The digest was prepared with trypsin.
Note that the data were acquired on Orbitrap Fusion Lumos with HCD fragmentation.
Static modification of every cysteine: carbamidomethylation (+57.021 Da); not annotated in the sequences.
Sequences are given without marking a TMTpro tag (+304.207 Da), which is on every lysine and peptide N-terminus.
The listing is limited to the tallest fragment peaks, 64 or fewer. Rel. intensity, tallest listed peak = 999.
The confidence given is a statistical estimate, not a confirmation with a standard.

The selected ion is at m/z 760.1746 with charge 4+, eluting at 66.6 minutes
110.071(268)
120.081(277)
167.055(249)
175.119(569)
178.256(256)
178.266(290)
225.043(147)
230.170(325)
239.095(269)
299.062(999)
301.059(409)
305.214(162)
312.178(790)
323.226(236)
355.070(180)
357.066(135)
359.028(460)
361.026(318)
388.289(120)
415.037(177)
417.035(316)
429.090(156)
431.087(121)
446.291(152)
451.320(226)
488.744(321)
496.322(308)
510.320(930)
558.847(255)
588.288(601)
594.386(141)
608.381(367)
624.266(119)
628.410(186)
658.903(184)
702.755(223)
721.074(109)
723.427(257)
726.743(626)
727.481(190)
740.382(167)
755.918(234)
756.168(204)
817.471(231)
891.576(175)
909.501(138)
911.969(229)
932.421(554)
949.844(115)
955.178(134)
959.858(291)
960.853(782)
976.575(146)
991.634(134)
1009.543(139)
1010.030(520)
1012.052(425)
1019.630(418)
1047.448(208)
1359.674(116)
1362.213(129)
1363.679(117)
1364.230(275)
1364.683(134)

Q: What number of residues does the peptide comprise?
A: 20 residues in total.

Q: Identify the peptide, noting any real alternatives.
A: RALVFQPVTELKDQTDFEHR
Certainty: 0.99
Runners-up: -

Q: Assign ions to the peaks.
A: 175.12 -> y(1); 312.18 -> y(2); 588.29 -> y(4); 932.42 -> y(7); 1047.45 -> y(8); 740.38 -> y(9)^2; 911.97 -> y(12)^2; 1010.03 -> y(14)^2; 323.23 -> b(3)^2; 891.58 -> b(5); 446.29 -> b(5)^2; 1019.63 -> b(6); 510.32 -> b(6)^2; 558.85 -> b(7)^2; 608.38 -> b(8)^2; 658.90 -> b(9)^2; 723.43 -> b(10)^2; 702.76 -> b(13)^3; 817.47 -> b(16)^3; 909.50 -> b(18)^3; 628.41 -> b(3)-NH3; 727.48 -> b(4)-NH3; 991.63 -> a(6); 755.92 -> p-NH3^4; 110.07 -> immonium H; 120.08 -> immonium F; 305.21 -> intact tag; 756.17 -> p-NH3^4 13C

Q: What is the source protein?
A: ATP-dependent 6-phosphofructokinase, muscle type (Pfkm, P47857), residues 716 to 735.

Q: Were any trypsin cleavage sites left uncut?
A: Missed after R1 and K12; count 2.

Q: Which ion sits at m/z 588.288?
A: Assignment for m/z 588.288: y(4), i.e. the last 4 residues (FEHR), charge 1+.